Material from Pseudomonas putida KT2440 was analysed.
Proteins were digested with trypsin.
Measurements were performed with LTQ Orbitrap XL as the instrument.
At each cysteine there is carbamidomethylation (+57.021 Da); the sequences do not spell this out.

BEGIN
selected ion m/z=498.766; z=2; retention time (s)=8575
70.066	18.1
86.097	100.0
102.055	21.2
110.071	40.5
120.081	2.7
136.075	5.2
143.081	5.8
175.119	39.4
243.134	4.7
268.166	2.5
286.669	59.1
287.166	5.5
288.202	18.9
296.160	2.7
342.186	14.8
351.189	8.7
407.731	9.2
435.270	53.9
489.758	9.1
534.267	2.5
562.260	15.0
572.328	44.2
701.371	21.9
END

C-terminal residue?
Arginine, i.e. R.

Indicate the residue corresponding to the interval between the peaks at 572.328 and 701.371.
The gap comes to 129.043. The residue that fits is glutamate (E), residue mass 129.043.

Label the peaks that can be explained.
y1 +R 175.119
y2 +I 288.202
y3 +F 435.270
y4 +H 572.328
y4++ 286.669
y5 +E 701.371
y5++ 351.189
y6++ +L 407.731
b3 +[Gln->pyro-Glu]-QAL 296.160
b5 +EH 562.260
y5-H2O++ 342.186
a3 268.166
a5 534.267
parent-H2O++ 489.758
internal-LE 243.134
immonium L/I 86.097
immonium E 102.055
immonium H 110.071
immonium F 120.081

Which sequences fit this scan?
[Gln->pyro-Glu]-QALEHFIR
Confidence: secure, 99%

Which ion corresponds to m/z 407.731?
The ion at m/z 407.731 is y6++, corresponding to the last 6 residues (LEHFIR), charge 2+.